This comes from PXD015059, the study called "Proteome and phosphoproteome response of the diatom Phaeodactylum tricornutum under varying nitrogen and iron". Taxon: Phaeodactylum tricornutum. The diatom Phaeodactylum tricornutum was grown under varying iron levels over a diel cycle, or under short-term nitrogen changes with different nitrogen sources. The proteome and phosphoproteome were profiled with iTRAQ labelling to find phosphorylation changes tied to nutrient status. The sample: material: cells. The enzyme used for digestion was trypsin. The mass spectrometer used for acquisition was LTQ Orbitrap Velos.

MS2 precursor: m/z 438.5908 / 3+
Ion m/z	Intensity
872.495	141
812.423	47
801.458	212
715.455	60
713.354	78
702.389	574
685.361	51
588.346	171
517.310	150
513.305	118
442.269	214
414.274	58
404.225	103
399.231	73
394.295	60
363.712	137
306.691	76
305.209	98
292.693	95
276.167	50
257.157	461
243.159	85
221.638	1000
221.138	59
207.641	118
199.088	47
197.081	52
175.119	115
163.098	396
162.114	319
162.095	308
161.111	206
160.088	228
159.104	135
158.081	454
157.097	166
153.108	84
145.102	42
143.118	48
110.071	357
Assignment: [iTRAQ8plex]-HAVNALQTR
Conf.: 0.99
Modifications: an iTRAQ 8-plex tag on the N-terminus
Error: -1.0 ppm
Share of listed intensity explained: 56%
Backbone bonds with an ion: 8 of 8
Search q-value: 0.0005
Protein's organism: Phaeodactylum tricornutum
Precursor neutral mass: 1312.751 Da
Order not fixed by the main ion series: none
Fragment matches: 110.071 = Imm-H, 175.119 = y1, 221.638 = b1^2, 257.157 = b2^2, 276.167 = y2, 306.691 = b3^2, 363.712 = b4^2, 399.231 = b5^2, 404.225 = y3, 414.274 = a1, 442.269 = b1, 513.305 = b2, 517.310 = y4, 588.346 = y5, 685.361 = y6-NH3, 702.389 = y6, 801.458 = y7, 872.495 = y8